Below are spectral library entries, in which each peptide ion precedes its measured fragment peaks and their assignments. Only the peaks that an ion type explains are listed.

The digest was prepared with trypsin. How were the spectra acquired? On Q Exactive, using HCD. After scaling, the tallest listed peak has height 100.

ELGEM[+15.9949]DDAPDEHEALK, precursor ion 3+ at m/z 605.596
```text
#1 [110.072,12] immonium H
#2 [129.102,39] y1-18
#3 [130.086,31] y1-17
#4 [147.113,42] y1
#5 [159.076,21] internal GE-28
#6 [187.071,55] internal GE
#7 [213.086,15] internal PD
#8 [215.138,100] a2
#9 [225.123,38] b2-18
#10 [231.060,17] internal DD
#11 [243.135,9] b2
#12 [249.098,7] internal EH-18
#13 [259.074,7] internal EM[+15.9949]-18
#14 [260.196,9] y2
#15 [263.069,20] internal M[+15.9949]D
#16 [267.109,8] internal EH
#17 [277.085,9] internal EM[+15.9949]
#18 [299.169,10] y5^2+
#19 [316.095,9] internal GEM[+15.9949]-18
#20 [331.235,16] y3
#21 [334.105,15] internal GEM[+15.9949]
#22 [342.130,6] internal PDE
#23 [354.687,14] y6-18^2+
#24 [363.692,12] y6^2+
#25 [378.095,23] internal M[+15.9949]DD
#26 [411.188,9] b4-18
#27 [449.132,16] internal GEM[+15.9949]D
#28 [460.275,19] y4
#29 [469.732,75] y8^2+
#30 [505.247,21] y9^2+
#31 [597.335,18] y5
#32 [608.229,10] internal PDEHE
#33 [620.273,11] y11^2+
#34 [679.267,25] internal PDEHEA
#35 [693.792,8] y12^2+
#36 [726.371,16] y6
#37 [841.403,19] y7
#38 [920.440,8] y8-18
#39 [938.455,68] y8
#40 [1009.492,14] y9
#41 [1124.513,10] y10
#42 [1239.551,7] y11
```
Match probability: 99%

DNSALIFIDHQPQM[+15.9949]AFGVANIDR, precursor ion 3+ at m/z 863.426
```text
#1 [110.072,18] immonium H
#2 [120.081,20] immonium F
#3 [175.119,52] y1
#4 [202.082,18] a2
#5 [213.051,13] b2-17
#6 [230.077,61] b2
#7 [253.093,23] internal DH
#8 [266.124,28] internal HQ
#9 [272.161,13] internal SAL
#10 [273.118,14] y2-17
#11 [299.098,94] b3-18
#12 [317.109,39] b3
#13 [370.135,94] b4-18
#14 [371.119,34] b4-17
#15 [381.151,29] internal DHQ
#16 [388.145,59] b4
#17 [473.236,13] a5
#18 [483.218,17] b5-18
#19 [484.201,32] b5-17
#20 [494.235,21] internal IDHQ
#21 [501.229,48] b5
#22 [513.247,15] internal FIDH
#23 [517.273,16] y4
#24 [588.308,45] y5
#25 [597.291,11] b6-17
#26 [614.311,10] b6
#27 [667.828,10] y12^2+
#28 [687.377,13] y6
#29 [744.398,88] y7
#30 [800.383,16] y14^2+
#31 [891.465,50] y8
#32 [914.443,12] y16^2+
#33 [955.980,29] y17-64^2+
#34 [962.505,44] y9
#35 [987.976,33] y17^2+
#36 [1012.517,18] y18-64^2+
#37 [1044.524,16] y18^2+
#38 [1109.547,14] y10
#39 [1254.606,10] b11
#40 [1270.651,100] y12-64
#41 [1334.652,79] y12
#42 [1462.699,12] y13
```
Match probability: 99%

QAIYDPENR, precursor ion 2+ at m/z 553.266
```text
#1 [136.075,25] immonium Y
#2 [172.108,10] a2
#3 [175.119,6] y1
#4 [182.092,23] b2-18
#5 [183.076,3] b2-17
#6 [200.103,11] b2
#7 [227.102,1] internal PE
#8 [251.101,2] internal YD-28
#9 [258.132,5] y4^2+
#10 [272.135,3] y2-17
#11 [279.097,4] internal YD
#12 [289.161,15] y2
#13 [295.175,6] b3-18
#14 [296.158,4] b3-17
#15 [313.186,6] b3
#16 [341.146,1] internal PEN
#17 [392.180,2] internal IYD
#18 [418.204,1] y3
#19 [458.239,2] b4-18
#20 [497.246,1] y4-18
#21 [498.230,6] y4-17
#22 [515.256,100] y4
#23 [544.261,6] prec-18^2+
#24 [573.266,9] b5-18
#25 [613.257,1] y5-17
#26 [630.283,11] y5
#27 [793.345,16] y6
#28 [906.430,12] y7
#29 [977.463,2] y8
```
Match probability: 99%

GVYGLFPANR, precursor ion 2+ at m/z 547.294
```text
#1 [120.081,27] immonium F
#2 [129.102,46] a2
#3 [136.075,100] immonium Y
#4 [143.118,4] internal GL-28
#5 [157.097,11] b2
#6 [158.093,5] y1-17
#7 [169.097,6] internal PA
#8 [171.113,6] internal GL
#9 [175.119,19] y1
#10 [221.091,20] internal YG
#11 [233.165,6] internal LF-28
#12 [261.159,3] internal LF
#13 [272.135,4] y2-17
#14 [283.141,5] internal PAN
#15 [320.160,4] b3
#16 [334.176,11] internal YGL
#17 [349.185,4] a4
#18 [360.199,3] y3
#19 [377.183,7] b4
#20 [379.208,4] y7-17^2+
#21 [440.225,14] y4-17
#22 [457.251,81] y4
#23 [587.292,5] y5-17
#24 [604.319,60] y5
#25 [717.406,17] y6
#26 [774.424,53] y7
#27 [937.490,25] y8
```
Match probability: 99%

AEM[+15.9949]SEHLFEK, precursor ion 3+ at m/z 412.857
```text
#1 [110.071,26] immonium H
#2 [120.081,100] immonium F
#3 [129.102,60] y1-18
#4 [130.086,33] y1-17
#5 [147.112,34] y1
#6 [173.092,43] a2
#7 [201.087,15] b2
#8 [258.143,16] y2-18
#9 [276.155,7] y2
#10 [337.186,10] y5^2+
#11 [354.138,16] internal SEH
#12 [423.223,15] y3
#13 [436.220,10] y7-18^2+
#14 [445.223,10] y7^2+
#15 [536.306,14] y4
#16 [673.365,11] y5
#17 [889.439,9] y7
```
Match probability: 99%